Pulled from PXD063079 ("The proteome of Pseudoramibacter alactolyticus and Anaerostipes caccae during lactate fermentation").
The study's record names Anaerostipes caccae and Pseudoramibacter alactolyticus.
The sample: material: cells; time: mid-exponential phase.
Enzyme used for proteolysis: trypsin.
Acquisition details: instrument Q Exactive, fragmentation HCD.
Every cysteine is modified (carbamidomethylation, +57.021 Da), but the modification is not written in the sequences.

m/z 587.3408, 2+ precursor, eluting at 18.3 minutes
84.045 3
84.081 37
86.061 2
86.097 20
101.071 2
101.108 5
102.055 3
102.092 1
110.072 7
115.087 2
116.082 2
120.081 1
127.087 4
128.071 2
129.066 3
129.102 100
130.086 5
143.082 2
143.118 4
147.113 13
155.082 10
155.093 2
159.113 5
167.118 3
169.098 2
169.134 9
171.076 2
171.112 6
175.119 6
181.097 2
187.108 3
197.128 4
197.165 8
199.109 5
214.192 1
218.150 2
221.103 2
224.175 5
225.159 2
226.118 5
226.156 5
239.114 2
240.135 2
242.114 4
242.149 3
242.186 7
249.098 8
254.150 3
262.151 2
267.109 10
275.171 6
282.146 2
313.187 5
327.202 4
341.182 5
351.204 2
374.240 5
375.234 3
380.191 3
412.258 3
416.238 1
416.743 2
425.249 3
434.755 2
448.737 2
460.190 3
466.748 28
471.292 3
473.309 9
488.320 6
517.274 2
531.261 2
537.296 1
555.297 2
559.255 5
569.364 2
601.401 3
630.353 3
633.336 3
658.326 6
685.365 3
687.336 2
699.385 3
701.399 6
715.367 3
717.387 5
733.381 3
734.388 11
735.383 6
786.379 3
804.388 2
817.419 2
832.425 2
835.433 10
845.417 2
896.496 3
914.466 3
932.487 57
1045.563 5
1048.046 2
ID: KLPTTCVVGAK [near certain]
Chemical formula: C51H92N14O15S
Share of listed intensity explained: 58%
Protein: Glycerol-3-phosphate dehydrogenase [NAD(P)+] (gpsA, B0MEA8)
Residues: 144-154
Protein's organism: Anaerostipes caccae
Measured neutral mass: 1172.667 Da
Residues whose order the peaks leave open: none
Peak identities:
* 129.102 = y1-18
* 932.487 = y9
* 84.081 = imm. K-17
* 466.748 = y9^2
* 86.097 = imm. L/I
* 147.113 = y1
* 734.388 = y7
* 835.433 = y8
* 473.309 = y5
* 242.186 = b2
* 275.171 = y3
* 658.326 = internal PTTCVV
* 374.240 = y4
* 1045.563 = y10
* 559.255 = internal PTTCV
* 224.175 = b2-18
* 101.108 = a1
* 130.086 = y1-17
* 327.202 = internal VVGA
* 633.336 = y6
* 225.159 = b2-17
* 218.150 = y2
* 817.419 = y8-18
* 214.192 = a2